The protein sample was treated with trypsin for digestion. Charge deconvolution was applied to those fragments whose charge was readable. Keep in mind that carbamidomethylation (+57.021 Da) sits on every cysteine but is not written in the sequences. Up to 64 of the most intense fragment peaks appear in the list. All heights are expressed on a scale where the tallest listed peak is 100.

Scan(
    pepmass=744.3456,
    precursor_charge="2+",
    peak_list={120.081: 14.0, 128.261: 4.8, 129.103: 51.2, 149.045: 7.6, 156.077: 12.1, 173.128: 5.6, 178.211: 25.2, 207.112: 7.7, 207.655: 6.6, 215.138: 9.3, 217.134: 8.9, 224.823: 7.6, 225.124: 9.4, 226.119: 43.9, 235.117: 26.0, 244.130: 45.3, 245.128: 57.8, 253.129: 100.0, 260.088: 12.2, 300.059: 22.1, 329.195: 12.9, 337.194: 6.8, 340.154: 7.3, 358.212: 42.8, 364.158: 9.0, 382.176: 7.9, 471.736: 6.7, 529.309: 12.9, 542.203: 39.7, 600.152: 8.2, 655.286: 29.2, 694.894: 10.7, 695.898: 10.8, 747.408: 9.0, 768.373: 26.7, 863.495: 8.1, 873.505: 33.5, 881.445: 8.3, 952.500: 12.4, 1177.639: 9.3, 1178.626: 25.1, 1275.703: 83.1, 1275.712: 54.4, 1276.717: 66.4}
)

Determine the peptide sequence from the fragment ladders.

The uncharged mass of the precursor at m/z 744.3456 (2+) is 1486.677 Da.

y ladder, read from the C-terminal end, beginning with water plus a proton (19.018):
y1 156.077: +137.059 = H
y2 253.129: +97.052 = P
y3 382.176: +129.047 = E
y4 542.203: +160.027 = C(+57.02)
y5 655.286: +113.083 = L/I
y6 768.373: +113.087 = L/I
y7 881.445: +113.072 = L/I
y8 952.500: +71.055 = A
Gap from the last y ion to MH+: 535.18 = a gap (residues unknown)

Together the steps give {535.18}ALLLCEPH, with each open stretch written as its mass. Any L could be I.

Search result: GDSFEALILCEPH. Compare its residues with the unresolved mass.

535.18: GDSFE, 535.191 by calculation
The whole peptide comes to 1486.676 Da, against 1486.677 measured.

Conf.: 99%
Assigned peaks: imm(F) = 120.081, y1 = 156.077, y2-H2O = 235.117, y2 = 253.129, b3 = 260.088, y3-H2O = 364.158, y3 = 382.176, y4 = 542.203, y5 = 655.286, y6 = 768.373, y7 = 881.445, y8 = 952.500